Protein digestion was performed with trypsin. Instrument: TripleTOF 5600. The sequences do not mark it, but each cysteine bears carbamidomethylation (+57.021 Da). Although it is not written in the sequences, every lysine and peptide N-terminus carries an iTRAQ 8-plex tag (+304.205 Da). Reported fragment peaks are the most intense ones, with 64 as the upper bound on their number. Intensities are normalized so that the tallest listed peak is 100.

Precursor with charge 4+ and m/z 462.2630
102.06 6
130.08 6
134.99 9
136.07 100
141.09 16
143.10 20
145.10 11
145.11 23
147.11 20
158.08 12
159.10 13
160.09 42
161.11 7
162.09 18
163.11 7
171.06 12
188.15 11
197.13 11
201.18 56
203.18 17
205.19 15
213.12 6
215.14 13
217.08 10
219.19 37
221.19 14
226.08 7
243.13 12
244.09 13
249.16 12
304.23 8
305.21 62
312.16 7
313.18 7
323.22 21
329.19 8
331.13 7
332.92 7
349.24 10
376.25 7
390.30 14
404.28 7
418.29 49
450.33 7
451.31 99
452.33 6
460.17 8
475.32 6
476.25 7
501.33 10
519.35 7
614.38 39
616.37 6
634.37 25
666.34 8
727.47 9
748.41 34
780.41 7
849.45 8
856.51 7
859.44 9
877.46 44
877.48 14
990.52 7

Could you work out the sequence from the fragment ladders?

Taking the precursor at m/z 462.2630 with its charge of 4+, we get a neutral mass of 1845.023 Da.

In the y series, reading runs from the C-terminus and begins at water plus a proton (19.018):
y1 451.31: +432.29 = K(+304.21)
y2 614.38: +163.07 = Y
y3 727.47: +113.09 = L/I
y4 856.51: +129.04 = E
MH+ minus the last y ion: 989.52 = a gap, not read here

b series, N-terminal end first, starting from the mass of a proton (1.007):
b1 418.29: +417.28 = L/I with the terminal +304.21
b2 519.35: +101.06 = T
b3 634.37: +115.02 = D
b4 748.41: +114.04 = N
b5 877.46: +129.05 = E
b6 990.52: +113.06 = L/I

The match is ITDNELELYK (calculated mass 1845.035 Da). The masses do not tell L from I, so that choice is not read from the ladders.

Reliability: 99%
Peak labels:
immonium Y	136.07
internal EL-CO	215.14
internal TD	217.08
internal NE-H2O	226.08
internal EL	243.13
internal NE	244.09
whole tag	305.21
a1	390.30
b1	418.29
y1	451.31
internal TDNE	460.17
b2-H2O	501.33
b2	519.35
y2	614.38
b3-H2O	616.37
b3	634.37
y3	727.47
b4	748.41
y4	856.51
b5-H2O	859.44
b5	877.46
b6	990.52